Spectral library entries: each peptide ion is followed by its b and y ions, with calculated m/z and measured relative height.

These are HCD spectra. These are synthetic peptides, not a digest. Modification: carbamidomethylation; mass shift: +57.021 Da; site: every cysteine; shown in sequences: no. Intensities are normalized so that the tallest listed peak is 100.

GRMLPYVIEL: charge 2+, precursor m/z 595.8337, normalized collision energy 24
132.10	10	y1
261.14	27	y2
374.23	13	y3
409.22	33	b7(2+)
458.25	10	b4
465.77	51	b8(2+)
530.29	28	b9(2+)
718.37	12	b6
733.41	7	y6
817.44	100	b7
930.52	90	b8
1059.57	21	b9

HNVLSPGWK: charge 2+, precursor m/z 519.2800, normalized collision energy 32
147.11	50	y1
252.11	85	b2
333.19	12	y2
351.18	37	b3
390.21	11	y3
464.26	21	b4
487.27	100	y4
551.29	23	b5
648.35	13	b6
687.38	40	y6
705.37	36	b7
786.45	54	y7
891.45	11	b8
900.49	82	y8

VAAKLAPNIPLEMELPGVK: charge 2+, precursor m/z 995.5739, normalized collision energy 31
147.11	10	y1
171.11	18	b2
242.15	15	b3
246.18	2	y2
370.24	30	b4
400.26	76	y4
483.33	58	b5
513.34	13	y5
554.37	100	b6
642.38	3	y6
773.42	8	y7
878.55	17	b9
910.52	3	y17(2+)
1112.60	43	y10
1225.69	3	y11
1339.73	2	y12
1436.78	69	y13
1507.82	23	y14
1620.90	9	y15

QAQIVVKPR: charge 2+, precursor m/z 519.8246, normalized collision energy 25
175.12	4	y1
200.10	29	b2
250.17	1	y4(2+)
272.17	29	y2
299.71	2	y5(2+)
328.16	39	b3
356.25	7	y6(2+)
400.27	45	y3
420.28	37	y7(2+)
441.25	21	b4
455.80	23	y8(2+)
499.34	67	y4
540.31	14	b5
598.40	100	y5
639.38	8	b6
711.49	56	y6
767.48	1	b7
839.55	49	y7
864.53	1	b8
910.58	6	y8

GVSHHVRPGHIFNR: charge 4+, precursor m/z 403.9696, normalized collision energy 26
157.10	8	b2
175.12	3	y1
244.13	1	b3
275.16	5	y4(2+)
289.16	6	y2
332.85	1	y8(3+)
343.69	1	y5(2+)
355.52	5	b10(3+)
365.88	2	y9(3+)
381.19	1	b4
393.22	1	b11(3+)
411.56	17	y10(3+)
436.23	30	y3
457.25	23	y11(3+)
464.25	3	b9(2+)
480.25	5	b13(3+)
486.26	100	y12(3+)
498.78	6	y8(2+)
519.28	7	y13(3+)
532.78	29	b10(2+)
548.31	14	y9(2+)
549.31	9	y4
616.84	50	y10(2+)
840.45	2	y7

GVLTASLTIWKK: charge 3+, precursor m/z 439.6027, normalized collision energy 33
147.11	100	y1
157.10	40	b2
275.21	41	y2
461.29	59	y3
473.79	15	y8(2+)
524.31	18	y9(2+)
529.30	13	b6
574.37	31	y4
675.42	69	y5
788.50	30	y6
875.53	89	y7
946.57	80	y8
1047.62	31	y9